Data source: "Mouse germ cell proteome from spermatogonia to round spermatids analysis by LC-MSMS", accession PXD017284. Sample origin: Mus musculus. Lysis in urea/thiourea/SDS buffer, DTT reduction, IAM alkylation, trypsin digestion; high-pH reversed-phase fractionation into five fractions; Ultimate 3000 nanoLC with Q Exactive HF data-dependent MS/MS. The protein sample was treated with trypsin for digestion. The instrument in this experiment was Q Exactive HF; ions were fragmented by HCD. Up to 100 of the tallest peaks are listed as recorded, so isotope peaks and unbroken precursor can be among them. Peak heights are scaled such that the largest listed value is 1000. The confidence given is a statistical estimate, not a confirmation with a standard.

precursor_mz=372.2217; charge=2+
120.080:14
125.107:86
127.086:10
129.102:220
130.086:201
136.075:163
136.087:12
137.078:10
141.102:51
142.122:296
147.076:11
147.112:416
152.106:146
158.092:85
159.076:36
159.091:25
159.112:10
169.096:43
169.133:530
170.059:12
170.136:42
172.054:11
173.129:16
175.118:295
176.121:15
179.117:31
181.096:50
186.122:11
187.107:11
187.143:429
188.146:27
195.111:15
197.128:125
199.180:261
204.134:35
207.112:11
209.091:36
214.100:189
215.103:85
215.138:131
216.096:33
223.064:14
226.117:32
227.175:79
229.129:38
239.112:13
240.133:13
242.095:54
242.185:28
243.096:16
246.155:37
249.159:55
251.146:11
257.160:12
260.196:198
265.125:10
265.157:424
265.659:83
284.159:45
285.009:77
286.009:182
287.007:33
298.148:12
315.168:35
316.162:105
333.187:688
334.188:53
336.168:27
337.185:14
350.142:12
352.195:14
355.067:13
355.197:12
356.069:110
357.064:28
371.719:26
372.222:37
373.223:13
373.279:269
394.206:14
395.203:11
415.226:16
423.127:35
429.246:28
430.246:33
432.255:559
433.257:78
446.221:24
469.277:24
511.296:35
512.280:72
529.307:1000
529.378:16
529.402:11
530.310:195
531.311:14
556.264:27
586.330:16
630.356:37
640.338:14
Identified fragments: 158.092 y(1)-NH3; 159.076 int. SA; 159.112 int. VS-CO; 169.096 int. VS-H2O; 175.118 y(1); 176.121 y(1) 13C; 187.107 int. VS; 187.143 a(2); 188.146 a(2) 13C; 197.128 b(2)-H2O; 215.138 b(2); 229.129 y(2)-NH3; 246.155 y(2); 265.157 y(5)^2+; 265.659 y(5)^2+ 13C; 284.159 int. PVS; 316.162 y(3)-NH3; 333.187 y(3); 334.188 y(3) 13C; 355.197 int. PVSA; 372.222 precursor^2+; 415.226 y(4)-NH3; 432.255 y(4); 433.257 y(4) 13C; 511.296 y(5)-H2O; 512.280 y(5)-NH3; 529.307 y(5); 530.310 y(5) 13C; 531.311 y(5) 13C2; 630.356 y(6)
Top hit: LTPVSAR (firm, 99%)
Modified residues: none
Formula: C32H58N10O10
Monoisotopic mass: 742.4337 Da
Matched intensity: 50%
Source protein: Cytochrome P450 20A1 (Cyp20a1, Q8BKE6)
Organism: Mus musculus
Observed mass: 742.429 Da
Residues the ladder does not order: none